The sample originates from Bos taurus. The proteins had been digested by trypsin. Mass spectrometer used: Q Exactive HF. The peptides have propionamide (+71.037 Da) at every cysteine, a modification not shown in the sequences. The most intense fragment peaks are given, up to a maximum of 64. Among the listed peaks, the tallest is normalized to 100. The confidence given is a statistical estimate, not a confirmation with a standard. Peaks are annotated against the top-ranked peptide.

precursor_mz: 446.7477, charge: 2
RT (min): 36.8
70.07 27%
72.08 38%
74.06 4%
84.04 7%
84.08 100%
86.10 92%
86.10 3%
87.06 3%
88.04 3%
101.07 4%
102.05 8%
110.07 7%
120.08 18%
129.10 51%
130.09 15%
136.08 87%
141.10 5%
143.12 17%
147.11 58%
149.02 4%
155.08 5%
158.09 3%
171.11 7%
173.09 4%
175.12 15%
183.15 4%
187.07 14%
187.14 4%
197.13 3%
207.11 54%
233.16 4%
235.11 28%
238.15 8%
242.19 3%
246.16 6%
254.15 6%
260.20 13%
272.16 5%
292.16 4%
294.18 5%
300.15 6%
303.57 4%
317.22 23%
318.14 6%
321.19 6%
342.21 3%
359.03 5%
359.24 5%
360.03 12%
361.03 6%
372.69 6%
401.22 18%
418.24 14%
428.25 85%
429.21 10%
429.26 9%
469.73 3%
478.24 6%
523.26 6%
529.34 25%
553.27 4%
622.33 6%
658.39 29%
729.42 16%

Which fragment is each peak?
y1 (175.12) | y2 (246.16) | y3 (359.24) | y5 (529.34) | y6 (658.39) | y7 (729.42) | b2 (235.11) | y1-NH3 (158.09) | y3-NH3 (342.21) | a2 (207.11) | internal-EGL (300.15) | Imm-E-H2O (84.04) | Imm-L/I (86.10) | Imm-E (102.05) | Imm-Y (136.08)

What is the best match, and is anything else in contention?
YAEGLLAR [0.99]

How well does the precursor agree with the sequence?
Theory gives m/z 446.7480; the error is then -0.6 ppm.

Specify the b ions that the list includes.
b2.

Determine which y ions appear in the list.
y1, y2, y3, y5, y6 and y7.